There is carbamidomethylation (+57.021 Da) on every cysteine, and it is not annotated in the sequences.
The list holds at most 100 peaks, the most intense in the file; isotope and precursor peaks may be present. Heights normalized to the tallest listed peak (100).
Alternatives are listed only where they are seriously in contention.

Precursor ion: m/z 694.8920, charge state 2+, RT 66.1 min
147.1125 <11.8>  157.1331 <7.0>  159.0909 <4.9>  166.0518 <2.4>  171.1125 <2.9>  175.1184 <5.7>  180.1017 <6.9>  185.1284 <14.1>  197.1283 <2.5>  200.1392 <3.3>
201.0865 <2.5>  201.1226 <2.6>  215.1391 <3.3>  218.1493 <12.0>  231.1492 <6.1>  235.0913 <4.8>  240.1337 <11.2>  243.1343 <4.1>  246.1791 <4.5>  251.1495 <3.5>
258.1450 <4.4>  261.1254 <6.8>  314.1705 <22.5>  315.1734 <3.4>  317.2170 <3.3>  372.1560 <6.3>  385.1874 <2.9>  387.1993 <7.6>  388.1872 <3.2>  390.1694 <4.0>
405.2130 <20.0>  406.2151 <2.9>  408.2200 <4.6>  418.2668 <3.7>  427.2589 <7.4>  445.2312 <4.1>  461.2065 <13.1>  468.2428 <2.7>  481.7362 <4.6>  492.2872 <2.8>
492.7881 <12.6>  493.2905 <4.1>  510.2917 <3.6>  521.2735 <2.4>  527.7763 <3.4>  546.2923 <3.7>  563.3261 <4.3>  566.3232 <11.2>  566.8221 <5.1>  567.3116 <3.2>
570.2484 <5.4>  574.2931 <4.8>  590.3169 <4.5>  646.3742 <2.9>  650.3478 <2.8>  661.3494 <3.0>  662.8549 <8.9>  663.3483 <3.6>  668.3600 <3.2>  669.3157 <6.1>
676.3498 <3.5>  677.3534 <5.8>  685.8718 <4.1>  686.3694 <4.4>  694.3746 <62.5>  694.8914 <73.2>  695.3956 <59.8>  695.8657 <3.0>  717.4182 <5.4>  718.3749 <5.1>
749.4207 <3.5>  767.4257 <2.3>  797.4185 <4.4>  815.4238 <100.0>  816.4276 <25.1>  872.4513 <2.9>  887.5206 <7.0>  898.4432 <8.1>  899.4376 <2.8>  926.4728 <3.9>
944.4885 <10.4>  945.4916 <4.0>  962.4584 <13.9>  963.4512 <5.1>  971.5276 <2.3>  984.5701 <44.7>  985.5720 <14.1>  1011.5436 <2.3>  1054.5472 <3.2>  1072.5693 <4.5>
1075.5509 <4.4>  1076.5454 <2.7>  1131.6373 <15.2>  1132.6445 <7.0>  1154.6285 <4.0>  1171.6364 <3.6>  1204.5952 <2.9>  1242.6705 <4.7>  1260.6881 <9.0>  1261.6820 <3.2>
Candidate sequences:
1. KEFPGLAEVTVAK	99%
PTMs: none
Elemental formula: C64H105N15O19
Monoisotopic mass: 1387.7711 Da
Explained intensity: 47%
Cleavages seen: 11 of 12
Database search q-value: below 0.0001
Precursor neutral mass: 1387.769 Da
Order taken from the database: G5-L6
Marked peaks:
  147.1125 y1
  218.1493 y2
  317.2170 y3
  418.2668 y4
  646.3742 y6
  717.4182 y7
  887.5206 y9
  984.5701 y10
  492.7881 y10++
  1131.6373 y11
  566.3232 y11++
  1260.6881 y12
  258.1450 b2
  405.2130 b3
  872.4513 b8
  971.5276 b9
  1072.5693 b10
  1171.6364 b11
  1242.6705 b12
  200.1392 y2-H2O
  201.1226 y2-NH3
  240.1337 b2-H2O
  387.1993 b3-H2O
  388.1872 b3-NH3
  1054.5472 b10-H2O
  527.7763 b10-H2O++
  686.3694 prec-NH3++
  694.8914 prec++
  314.1705 int LAE
  468.2428 int PGLAE
  567.3116 int PGLAEV
  315.1734 int LAE M+1
  406.2151 b3 M+1
  493.2905 y10++ M+1
  566.8221 y11++ M+1
  695.3956 prec++ M+1
  985.5720 y10 M+1
  1132.6445 y11 M+1
  1261.6820 y12 M+1

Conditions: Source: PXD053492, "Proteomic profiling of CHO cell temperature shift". The biological material was derived from Cricetulus griseus. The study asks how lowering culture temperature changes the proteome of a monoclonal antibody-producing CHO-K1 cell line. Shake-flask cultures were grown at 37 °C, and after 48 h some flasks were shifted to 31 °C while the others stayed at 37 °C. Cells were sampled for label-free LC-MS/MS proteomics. Proteins were digested with trypsin. For these measurements the instrument was Orbitrap Eclipse and fragmentation was done by HCD.